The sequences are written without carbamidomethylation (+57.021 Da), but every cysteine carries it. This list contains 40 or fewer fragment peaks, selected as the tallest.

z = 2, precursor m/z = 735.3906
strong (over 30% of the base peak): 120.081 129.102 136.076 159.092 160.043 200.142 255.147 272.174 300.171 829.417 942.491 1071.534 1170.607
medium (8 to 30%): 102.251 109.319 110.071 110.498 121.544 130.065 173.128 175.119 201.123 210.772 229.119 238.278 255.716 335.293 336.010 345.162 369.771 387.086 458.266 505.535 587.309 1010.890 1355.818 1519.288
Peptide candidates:
1) WLVELNQESVPR (prob. 0.99)
PTMs: none
Formula: C66H104N18O20
Calculated mass: 1468.7674 Da
Error: -0.5 ppm
Peak annotations:
y(1) +R	175.12
y(2) +P	272.17
y(4) +SV	458.27
y(5) +E	587.31
y(7) +NQ	829.42
y(8) +L	942.49
y(9) +E	1071.53
y(10) +V	1170.61
b(2) +WL	300.17
y(2)-17	255.15
internal VE-28	201.12
internal VE	229.12
immonium W	159.09

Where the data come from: The peptides result from digestion with trypsin. MS instrument: Q Exactive | fragmentation: HCD.